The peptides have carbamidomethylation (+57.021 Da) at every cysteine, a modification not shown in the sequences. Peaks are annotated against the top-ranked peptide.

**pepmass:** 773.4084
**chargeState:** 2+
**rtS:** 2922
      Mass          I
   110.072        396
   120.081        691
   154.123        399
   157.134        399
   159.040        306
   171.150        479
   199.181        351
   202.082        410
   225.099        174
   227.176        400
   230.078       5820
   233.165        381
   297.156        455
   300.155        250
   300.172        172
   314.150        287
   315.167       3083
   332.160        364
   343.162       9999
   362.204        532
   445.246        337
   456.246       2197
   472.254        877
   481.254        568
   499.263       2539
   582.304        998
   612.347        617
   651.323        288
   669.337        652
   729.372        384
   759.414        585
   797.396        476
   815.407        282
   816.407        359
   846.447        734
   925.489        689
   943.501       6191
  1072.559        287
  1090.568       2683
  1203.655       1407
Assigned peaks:
imm(H): 110.072
imm(F): 120.081
b1: 159.040
internal IL-CO: 199.181
a2: 202.082
internal HS: 225.099
internal IL: 227.176
b2: 230.078
internal FPS-H2O: 314.150
a3: 315.167
internal FPS: 332.160
b3: 343.162
y3: 362.204
internal LFPS: 445.246
b4: 456.246
y8^2: 472.254
y4-H2O: 481.254
y4: 499.263
internal PSFIH: 582.304
y5: 612.347
internal PSFIHS: 669.337
y6: 759.414
y7: 846.447
y8-H2O: 925.489
y8: 943.501
y9-H2O: 1072.559
y9: 1090.568
y10: 1203.655
Interpretation: [+43.0058]-DAILFPSFIHSQK
How sure: 0.65
Next best: [+43.0058]-DALLFPSFIHSQK (prob. 0.25)
Mass alone cannot separate the I and L versions.
Neutral mass: 1544.802 Da

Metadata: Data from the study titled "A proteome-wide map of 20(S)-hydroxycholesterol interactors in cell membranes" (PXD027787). Organism: Mus musculus. Conditions of this sample: strain: NIH3T3; material: cell lysate; extract: biotinylated 20(S)-hydroxycholesterol probe pulldown. Digestion: trypsin. Fragmentation = HCD.